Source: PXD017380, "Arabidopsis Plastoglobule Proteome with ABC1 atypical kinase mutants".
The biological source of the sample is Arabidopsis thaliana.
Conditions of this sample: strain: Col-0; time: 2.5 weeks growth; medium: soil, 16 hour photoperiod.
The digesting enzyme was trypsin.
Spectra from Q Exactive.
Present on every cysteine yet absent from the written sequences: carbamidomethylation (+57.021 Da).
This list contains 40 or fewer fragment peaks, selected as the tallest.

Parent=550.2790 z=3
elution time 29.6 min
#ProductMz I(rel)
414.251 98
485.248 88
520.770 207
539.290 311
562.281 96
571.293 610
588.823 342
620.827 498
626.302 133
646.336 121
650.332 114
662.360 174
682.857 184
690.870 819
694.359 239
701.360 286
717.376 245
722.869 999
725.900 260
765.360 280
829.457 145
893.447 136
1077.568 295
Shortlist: {"GFGFVTFKDEKAM[Oxidation]R": "very strong, 99%"}
PTMs: oxidation on M13; Monoisotopic mass: 1647.8079 Da; Share of listed intensity explained: 83%; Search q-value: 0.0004
Peak annotations:
y8^2: 520.770
y9-CH4SO^2: 539.290
y9-H2O^2: 562.281
y9^2: 571.293
y10-CH4SO^2: 588.823
y10^2: 620.827
y5: 650.332
y11-CH4SO^2: 662.360
y12-CH4SO^2: 690.870
y11^2: 694.359
y6-CH4SO: 701.360
y12^2: 722.869
y6: 765.360
y7-CH4SO: 829.457
y7: 893.447
y9-CH4SO: 1077.568